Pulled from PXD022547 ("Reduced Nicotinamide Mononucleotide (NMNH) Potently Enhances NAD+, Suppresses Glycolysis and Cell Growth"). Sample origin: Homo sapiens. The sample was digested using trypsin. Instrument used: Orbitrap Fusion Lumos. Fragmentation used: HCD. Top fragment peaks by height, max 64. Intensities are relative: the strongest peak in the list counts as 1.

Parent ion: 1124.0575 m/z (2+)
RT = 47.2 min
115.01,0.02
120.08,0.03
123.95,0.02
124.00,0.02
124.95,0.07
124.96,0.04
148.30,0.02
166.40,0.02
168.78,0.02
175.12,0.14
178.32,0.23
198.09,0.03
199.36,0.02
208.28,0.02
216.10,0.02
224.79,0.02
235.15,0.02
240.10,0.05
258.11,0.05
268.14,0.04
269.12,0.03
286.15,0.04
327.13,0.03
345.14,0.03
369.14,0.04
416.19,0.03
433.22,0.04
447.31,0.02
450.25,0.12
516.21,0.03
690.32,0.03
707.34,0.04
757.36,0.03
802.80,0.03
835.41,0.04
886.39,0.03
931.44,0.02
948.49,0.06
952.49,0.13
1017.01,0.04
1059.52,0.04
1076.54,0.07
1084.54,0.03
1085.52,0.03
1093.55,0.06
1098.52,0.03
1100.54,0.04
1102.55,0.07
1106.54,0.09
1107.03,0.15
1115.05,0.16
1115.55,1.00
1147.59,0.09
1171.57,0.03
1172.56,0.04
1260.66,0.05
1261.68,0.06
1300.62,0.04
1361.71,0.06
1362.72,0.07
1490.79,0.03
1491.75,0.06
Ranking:
1. QSEQQRETLAQLQQEFQR	0.99
Elemental formula: C93H151N31O34 | Calculated monoisotopic mass: 2246.1040 Da | Precursor error: -1.6 ppm | Matched intensity: 61% | Bond coverage: 12 of 17 | Organism: Homo sapiens
Matched peaks:
1115.55 → parent-NH3²⁺
1115.05 → parent-H2O²⁺
175.12 → y1
450.25 → y3
1147.59 → y9
1076.54 → y8
1362.72 → y11 M+1
948.49 → y7
1361.71 → y11
258.11 → internal EQ
1260.66 → y10
240.10 → internal EQ-H2O
835.41 → y6
433.22 → y3-NH3
1059.52 → y8-NH3
1172.56 → b10 M+1
707.34 → y5
286.15 → y2-NH3
1100.54 → b9
886.39 → b7
690.32 → y5-NH3
1171.57 → b10
327.13 → b3-H2O
757.36 → b6
345.14 → b3
198.09 → b2-H2O
120.08 → immonium F
216.10 → b2